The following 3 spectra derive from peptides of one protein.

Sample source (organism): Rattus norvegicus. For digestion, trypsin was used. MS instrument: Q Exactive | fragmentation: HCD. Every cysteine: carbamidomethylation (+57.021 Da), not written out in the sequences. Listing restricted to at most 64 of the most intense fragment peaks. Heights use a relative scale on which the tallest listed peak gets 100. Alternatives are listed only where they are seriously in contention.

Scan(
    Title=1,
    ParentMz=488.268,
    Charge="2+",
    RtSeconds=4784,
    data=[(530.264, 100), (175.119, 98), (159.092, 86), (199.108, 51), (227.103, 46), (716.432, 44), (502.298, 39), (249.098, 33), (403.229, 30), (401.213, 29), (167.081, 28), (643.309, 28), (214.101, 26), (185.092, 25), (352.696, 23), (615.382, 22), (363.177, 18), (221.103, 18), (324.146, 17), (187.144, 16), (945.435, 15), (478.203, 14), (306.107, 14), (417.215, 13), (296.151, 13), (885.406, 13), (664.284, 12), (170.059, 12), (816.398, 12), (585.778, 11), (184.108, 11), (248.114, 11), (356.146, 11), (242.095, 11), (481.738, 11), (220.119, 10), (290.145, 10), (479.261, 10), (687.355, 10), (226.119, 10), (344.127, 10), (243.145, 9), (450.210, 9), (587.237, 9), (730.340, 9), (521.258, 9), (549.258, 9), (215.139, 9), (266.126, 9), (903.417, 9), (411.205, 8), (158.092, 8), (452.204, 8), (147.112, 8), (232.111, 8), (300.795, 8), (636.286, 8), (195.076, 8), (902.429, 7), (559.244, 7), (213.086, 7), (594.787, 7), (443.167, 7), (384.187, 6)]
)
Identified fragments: 158.092 y1-NH3, 175.119 y1, 232.111 a2, 242.095 b2-H2O, 290.145 y2, 344.127 b3-NH3, 403.229 y3, 479.261 precursor-H2O(2+), 502.298 y4, 615.382 y5, 716.432 y6
Putative IDs: {"QMTLVLDR": "99%"}

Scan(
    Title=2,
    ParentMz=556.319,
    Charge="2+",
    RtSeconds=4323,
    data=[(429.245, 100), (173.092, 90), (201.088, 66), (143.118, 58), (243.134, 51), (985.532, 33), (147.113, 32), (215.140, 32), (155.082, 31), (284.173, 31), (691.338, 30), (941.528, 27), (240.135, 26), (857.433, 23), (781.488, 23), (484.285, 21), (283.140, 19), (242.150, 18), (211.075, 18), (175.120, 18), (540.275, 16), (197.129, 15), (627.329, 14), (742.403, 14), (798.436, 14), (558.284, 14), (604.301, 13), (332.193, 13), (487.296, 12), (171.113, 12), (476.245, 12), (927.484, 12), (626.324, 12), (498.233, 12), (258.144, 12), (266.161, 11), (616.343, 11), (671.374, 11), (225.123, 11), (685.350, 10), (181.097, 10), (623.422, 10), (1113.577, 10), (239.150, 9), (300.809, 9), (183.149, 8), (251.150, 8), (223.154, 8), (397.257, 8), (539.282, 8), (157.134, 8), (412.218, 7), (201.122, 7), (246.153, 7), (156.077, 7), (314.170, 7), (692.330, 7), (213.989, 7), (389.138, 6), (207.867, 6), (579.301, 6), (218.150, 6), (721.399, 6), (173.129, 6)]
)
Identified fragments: 143.118 a2, 147.113 y1, 171.113 b2, 266.161 y2-H2O, 284.173 y2, 397.257 y3, 623.422 y5, 781.488 y7, 941.528 y8
Putative IDs: {"GLCGTILIHK": "99%"}
Another precursor seems to contribute: AELEIQKDALEPGQK (3+), giving 201.088 b2, 314.170 b3, 332.193 y3, 429.245 y4, 558.284 y5, 671.374 y6, 857.433 y8, 927.484 b8, 985.532 y9

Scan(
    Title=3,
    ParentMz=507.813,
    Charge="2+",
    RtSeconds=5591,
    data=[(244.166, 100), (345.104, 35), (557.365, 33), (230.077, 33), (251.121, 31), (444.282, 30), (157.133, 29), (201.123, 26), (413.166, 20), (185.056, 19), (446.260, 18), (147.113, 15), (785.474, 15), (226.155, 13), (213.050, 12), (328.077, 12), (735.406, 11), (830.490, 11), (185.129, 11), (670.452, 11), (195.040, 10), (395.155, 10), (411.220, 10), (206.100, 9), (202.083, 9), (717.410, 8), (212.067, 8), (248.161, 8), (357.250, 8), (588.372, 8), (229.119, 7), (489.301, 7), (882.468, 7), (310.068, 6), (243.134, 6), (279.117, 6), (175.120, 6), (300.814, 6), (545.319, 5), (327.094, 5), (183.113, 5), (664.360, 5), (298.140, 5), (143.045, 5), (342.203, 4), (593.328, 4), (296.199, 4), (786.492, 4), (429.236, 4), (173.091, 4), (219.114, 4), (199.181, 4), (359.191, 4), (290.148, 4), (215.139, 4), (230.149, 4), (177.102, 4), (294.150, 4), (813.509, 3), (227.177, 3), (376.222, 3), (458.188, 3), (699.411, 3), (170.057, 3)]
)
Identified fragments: 147.113 y1, 157.133 a2, 185.129 b2, 230.149 y2-H2O, 248.161 y2, 359.191 y3-NH3, 376.222 y3, 489.301 y4, 588.372 y5, 699.411 y6-H2O, 717.410 y6, 830.490 y7
Putative IDs: {"AILEVLQTK": "99%"}
Another precursor seems to contribute: DNDLISLPK (2+), giving 230.077 b2, 244.166 y2, 345.104 b3, 357.250 y3, 444.282 y4, 458.188 b4, 557.365 y5, 670.452 y6, 785.474 y7

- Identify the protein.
  Triokinase/FMN cyclase (Tkfc, Q4KLZ6).

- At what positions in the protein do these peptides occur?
  GLCGTILIHK (153-162), QMTLVLDR (373-380), AILEVLQTK (568-576).

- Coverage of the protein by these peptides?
  Covered residues: 27/578 (5%).